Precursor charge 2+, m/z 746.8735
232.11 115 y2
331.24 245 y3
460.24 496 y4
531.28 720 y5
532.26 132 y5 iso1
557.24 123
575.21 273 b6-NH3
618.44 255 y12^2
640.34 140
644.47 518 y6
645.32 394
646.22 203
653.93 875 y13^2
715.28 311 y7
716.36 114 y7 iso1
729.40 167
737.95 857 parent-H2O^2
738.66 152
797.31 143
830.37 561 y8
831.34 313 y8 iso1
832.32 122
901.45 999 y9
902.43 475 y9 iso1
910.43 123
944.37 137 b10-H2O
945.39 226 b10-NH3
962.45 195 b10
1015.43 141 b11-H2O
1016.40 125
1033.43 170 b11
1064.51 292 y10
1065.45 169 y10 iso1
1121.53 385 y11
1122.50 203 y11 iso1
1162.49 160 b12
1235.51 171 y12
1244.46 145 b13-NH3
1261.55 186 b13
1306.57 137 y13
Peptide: SVANGYADALAEVGR
ID confidence: 0.99
Monoisotopic mass: 1491.7318 Da; Precursor mass error: +0.5 ppm; Matched intensity: 86%; Cleavages seen: 12 of 14; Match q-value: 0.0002; Source protein: Uncharacterized protein (KP509_27G011900, A0A8T2RGC4)

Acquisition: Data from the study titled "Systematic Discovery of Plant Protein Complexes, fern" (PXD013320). Source species: Ceratopteris richardii. Sample details: run type: fraction series; material: frond extract; extract: native extract, size exclusion chromatography. Proteins were digested with trypsin. Instrument: Orbitrap Fusion. Fragments were measured at unit resolution, so match them within 0.5 m/z.